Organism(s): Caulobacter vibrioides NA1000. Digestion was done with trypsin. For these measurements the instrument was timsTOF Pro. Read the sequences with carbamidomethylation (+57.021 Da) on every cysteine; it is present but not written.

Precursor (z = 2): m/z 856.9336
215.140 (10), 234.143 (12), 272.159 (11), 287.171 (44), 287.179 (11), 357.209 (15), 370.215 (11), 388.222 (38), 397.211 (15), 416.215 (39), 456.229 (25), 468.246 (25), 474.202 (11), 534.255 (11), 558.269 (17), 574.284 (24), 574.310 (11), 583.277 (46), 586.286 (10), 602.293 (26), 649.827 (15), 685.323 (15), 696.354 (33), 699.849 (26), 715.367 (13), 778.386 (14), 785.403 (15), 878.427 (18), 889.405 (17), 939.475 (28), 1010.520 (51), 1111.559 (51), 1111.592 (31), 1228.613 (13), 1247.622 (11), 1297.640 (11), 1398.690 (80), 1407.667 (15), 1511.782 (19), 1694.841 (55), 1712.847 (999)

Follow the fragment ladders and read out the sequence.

Precursor m/z 856.9336, charge 2+, neutral mass 1711.853 Da.

In the y series, reading runs from the C-terminus and begins at water plus a proton (19.018):
y2 234.143: +215.125 = possibly K + S (order not shown)
y3 397.211: +163.068 = Y
y4 468.246: +71.035 = A
y5 583.277: +115.031 = D
y6 696.354: +113.077 = L/I
y8 939.475: +243.121 = possibly D + K, or R + S (order not shown)
y9 1010.520: +71.045 = A
y10 1111.559: +101.039 = T
y11 1297.640: +186.081 = W
y12 1398.690: +101.050 = T
y13 1511.782: +113.092 = L/I
Difference between MH+ and the last y ion: 201.08 = possibly N + S (order not shown)

b series, reading in from the N-terminus, initial value a proton (1.007):
b? 416.215: +415.208 = a gap that this step does not resolve
b? 602.293: +186.078 = W
b? 889.405: +287.112 = possibly T + W (order not shown)

Between the cleavages of b 889.405 and y 939.475, by the precursor mass: 115.01 = D
Between the cleavages of b 889.405 and y 696.354, by the precursor mass: 128.11 = K

So far the sequence reads {201.08}LTWTADKLDAY{215.125}, with masses in place of the unread parts. I and L are not distinguished.

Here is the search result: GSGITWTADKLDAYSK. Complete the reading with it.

201.08: GSG, 201.075 by calculation
215.125: SK, 215.127 by calculation
The peptide's calculated mass is 1711.842 Da.

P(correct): 90%
Identified fragments:
m/z 1712.85: parent
m/z 1398.69: y12
m/z 1111.56: y10
m/z 1010.52: y9
m/z 583.28: y5
m/z 416.22: b5
m/z 388.22: a5
m/z 696.35: y6
m/z 939.48: y8
m/z 699.85: y12++
m/z 602.29: b6
m/z 468.25: y4
m/z 1511.78: y13
m/z 889.41: b9
m/z 397.21: y3
m/z 649.83: b13-H2O++
m/z 685.32: b7-H2O
m/z 234.14: y2
m/z 1297.64: y11
m/z 272.16: GIT internal